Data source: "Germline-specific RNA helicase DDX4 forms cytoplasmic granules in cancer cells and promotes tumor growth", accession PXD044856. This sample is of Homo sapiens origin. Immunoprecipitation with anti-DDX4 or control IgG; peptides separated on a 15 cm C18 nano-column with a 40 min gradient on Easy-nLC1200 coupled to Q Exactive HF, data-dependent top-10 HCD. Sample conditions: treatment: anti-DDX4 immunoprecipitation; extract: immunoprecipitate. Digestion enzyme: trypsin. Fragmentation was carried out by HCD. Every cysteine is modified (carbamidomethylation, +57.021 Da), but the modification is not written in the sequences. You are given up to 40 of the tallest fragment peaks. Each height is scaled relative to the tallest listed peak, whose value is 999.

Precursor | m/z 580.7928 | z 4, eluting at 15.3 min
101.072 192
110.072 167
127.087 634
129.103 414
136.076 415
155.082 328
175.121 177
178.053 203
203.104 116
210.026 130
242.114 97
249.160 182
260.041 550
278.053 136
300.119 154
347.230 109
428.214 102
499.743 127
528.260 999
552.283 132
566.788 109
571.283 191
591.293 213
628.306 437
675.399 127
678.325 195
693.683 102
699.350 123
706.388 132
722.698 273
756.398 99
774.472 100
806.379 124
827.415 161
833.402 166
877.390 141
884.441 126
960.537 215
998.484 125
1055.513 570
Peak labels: 175.121: y1 +R | 591.293: y5 | 678.325: y6 +S | 806.379: y7 +Q | 552.283: b11++ | 699.350: b14-H2O++ | 101.072: immonium Q | 110.072: immonium H
Proposed peptide: NASKGPHSPQVPSQVQSPMTSR, 0.60